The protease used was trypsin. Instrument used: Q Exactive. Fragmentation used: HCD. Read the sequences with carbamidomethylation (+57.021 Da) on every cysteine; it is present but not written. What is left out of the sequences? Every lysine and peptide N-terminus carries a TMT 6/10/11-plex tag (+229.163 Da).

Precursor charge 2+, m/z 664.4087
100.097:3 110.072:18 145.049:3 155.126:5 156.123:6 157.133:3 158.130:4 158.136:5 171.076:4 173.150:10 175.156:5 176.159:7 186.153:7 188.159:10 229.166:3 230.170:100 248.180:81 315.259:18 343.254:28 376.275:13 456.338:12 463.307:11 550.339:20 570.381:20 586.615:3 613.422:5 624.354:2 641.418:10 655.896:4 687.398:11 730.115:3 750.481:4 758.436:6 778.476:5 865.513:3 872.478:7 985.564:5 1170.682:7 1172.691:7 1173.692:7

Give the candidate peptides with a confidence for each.
LLNAHSSK
Chance of being right: 0.99

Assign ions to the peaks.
[(110.07, "H immonium"), (230.17, "intact tag"), (315.26, "a1"), (343.25, "b1"), (376.28, "y1"), (456.34, "b2"), (463.31, "y2"), (550.34, "y3"), (570.38, "b3"), (613.42, "a4"), (641.42, "b4"), (655.90, "precursor-17^2"), (687.40, "y4"), (750.48, "a5"), (758.44, "y5"), (778.48, "b5"), (865.51, "b6"), (872.48, "y6"), (985.56, "y7")]